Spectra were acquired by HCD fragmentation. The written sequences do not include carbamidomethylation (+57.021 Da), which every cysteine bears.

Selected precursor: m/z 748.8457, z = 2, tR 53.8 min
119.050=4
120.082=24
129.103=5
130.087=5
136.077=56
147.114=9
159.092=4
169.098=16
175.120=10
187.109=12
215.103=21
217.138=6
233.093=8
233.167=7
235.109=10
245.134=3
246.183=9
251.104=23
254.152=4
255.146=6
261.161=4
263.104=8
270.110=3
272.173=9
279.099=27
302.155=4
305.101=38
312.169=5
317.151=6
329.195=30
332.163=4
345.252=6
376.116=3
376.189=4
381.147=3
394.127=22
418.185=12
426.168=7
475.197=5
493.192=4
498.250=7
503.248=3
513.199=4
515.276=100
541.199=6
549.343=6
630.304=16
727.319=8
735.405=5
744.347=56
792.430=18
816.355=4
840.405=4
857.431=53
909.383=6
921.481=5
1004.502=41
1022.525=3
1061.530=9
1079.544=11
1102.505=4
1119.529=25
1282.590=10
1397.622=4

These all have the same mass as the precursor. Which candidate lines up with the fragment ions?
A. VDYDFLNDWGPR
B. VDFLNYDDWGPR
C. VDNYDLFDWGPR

Answer: A

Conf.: 99%
Fragment matches:
mz,ion
120.082,F immonium
136.077,Y immonium
159.092,W immonium
175.120,y1
187.109,a2
215.103,b2
233.167,FL-CO internal
235.109,DF-CO internal
251.104,DY-CO internal
255.146,y2-NH3
261.161,FL internal
263.104,DF internal
272.173,y2
279.099,DY internal
312.169,y3-NH3
329.195,y3
376.189,DFL internal
394.127,DYD internal
426.168,YDF internal
493.192,b4
498.250,y4-NH3
515.276,y4
541.199,DYDF internal
630.304,y5
727.319,y6-NH3
744.347,y6
840.405,y7-NH3
857.431,y7
1004.502,y8
1102.505,y9-NH3
1119.529,y9
1282.590,y10
1397.622,y11